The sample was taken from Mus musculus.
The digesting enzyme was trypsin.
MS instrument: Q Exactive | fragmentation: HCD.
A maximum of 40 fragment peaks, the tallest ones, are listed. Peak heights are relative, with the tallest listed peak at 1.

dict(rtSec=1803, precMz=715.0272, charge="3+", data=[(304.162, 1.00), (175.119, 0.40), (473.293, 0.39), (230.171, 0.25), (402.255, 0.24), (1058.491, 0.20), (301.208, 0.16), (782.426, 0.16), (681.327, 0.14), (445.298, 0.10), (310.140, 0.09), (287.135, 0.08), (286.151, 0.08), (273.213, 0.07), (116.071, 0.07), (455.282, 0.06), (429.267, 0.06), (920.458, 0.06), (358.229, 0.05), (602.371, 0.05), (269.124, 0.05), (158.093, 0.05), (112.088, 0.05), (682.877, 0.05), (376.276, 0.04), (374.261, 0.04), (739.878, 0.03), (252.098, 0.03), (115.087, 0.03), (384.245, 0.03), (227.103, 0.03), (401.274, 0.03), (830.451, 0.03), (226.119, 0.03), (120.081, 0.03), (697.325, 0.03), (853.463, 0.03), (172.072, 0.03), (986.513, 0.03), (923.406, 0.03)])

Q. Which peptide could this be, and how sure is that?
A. [TMT6plex]-ATAPPDAPNREEVFDER
Confidence in the match: 99%
Could also be: n/a

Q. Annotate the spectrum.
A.
304.162  y2
175.119  y1
473.293  b3
230.171  tag ion
402.255  b2
301.208  b1
782.426  b6
681.327  y11^2+
445.298  a3
310.140  internal PPD
287.135  y2-NH3
286.151  y2-H2O
273.213  a1
455.282  b3-H2O
920.458  b15^2+
158.093  y1-NH3
112.088  Imm-R-NH3
374.261  a2
739.878  b12^2+
384.245  b2-H2O
120.081  Imm-F
853.463  b7
923.406  y7

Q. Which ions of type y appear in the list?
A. y1, y2, y7 and y11.

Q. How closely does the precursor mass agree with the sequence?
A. A theoretical m/z of 715.0254 puts the error at +2.5 ppm.